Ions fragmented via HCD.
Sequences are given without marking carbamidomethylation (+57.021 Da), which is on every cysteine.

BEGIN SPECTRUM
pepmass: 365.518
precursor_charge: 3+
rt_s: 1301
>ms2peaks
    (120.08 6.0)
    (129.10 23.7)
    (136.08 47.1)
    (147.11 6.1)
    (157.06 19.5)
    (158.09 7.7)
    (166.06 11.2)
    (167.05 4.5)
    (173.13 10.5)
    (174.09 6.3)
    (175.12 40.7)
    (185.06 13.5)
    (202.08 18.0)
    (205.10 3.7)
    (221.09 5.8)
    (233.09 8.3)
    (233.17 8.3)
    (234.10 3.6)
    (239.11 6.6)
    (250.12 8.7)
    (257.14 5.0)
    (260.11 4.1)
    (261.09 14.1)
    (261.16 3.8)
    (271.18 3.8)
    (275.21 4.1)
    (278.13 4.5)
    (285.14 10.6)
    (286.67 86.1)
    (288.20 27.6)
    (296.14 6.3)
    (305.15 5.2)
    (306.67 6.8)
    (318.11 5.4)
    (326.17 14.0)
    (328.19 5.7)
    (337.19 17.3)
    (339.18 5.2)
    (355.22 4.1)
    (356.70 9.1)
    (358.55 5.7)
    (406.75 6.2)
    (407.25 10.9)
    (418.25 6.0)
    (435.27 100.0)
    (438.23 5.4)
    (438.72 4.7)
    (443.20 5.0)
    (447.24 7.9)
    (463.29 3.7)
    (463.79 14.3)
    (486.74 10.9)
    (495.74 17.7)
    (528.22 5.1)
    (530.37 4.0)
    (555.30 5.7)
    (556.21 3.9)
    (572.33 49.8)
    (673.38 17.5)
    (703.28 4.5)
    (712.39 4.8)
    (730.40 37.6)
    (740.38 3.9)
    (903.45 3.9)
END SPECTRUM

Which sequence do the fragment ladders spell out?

The precursor appears at m/z 365.518 with charge 3+; its neutral mass is 1093.532 Da.

y ladder from the C-terminus, baseline water + proton = 19.018:
y1 175.12: +156.10 = R
y2 288.20: +113.08 = L/I
y3 435.27: +147.07 = F
y4 572.33: +137.06 = H
y5 673.38: +101.05 = T
y6 730.40: +57.02 = G
MH+ exceeds the last y ion by 364.14, corresponding to an open gap

Combined: <364.14>GTHFLR. These steps give only the mass of each gap. I and L are not distinguished.

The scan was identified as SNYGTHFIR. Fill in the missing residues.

SNY accounts for the 364.14 gap (calc. 364.138).
The whole peptide comes to 1093.530 Da, against 1093.532 measured.

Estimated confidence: 99%
Peak labels:
175.12	y1
288.20	y2
435.27	y3
572.33	y4
286.67	y4²⁺
673.38	y5
337.19	y5²⁺
730.40	y6
447.24	y7²⁺
202.08	b2
158.09	y1-NH3
271.18	y2-NH3
418.25	y3-NH3
555.30	y4-NH3
328.19	y5-H2O²⁺
712.39	y6-H2O
356.70	y6-H2O²⁺
438.23	y7-H2O²⁺
438.72	y7-NH3²⁺
495.74	y8-NH3²⁺
185.06	b2-NH3
174.09	a2
221.09	int YG
233.17	int FI-CO
239.11	int TH
257.14	int HF-CO
261.16	int FI
278.13	int GTH-H2O
285.14	int HF
296.14	int GTH
443.20	int GTHF
120.08	imm F
136.08	imm Y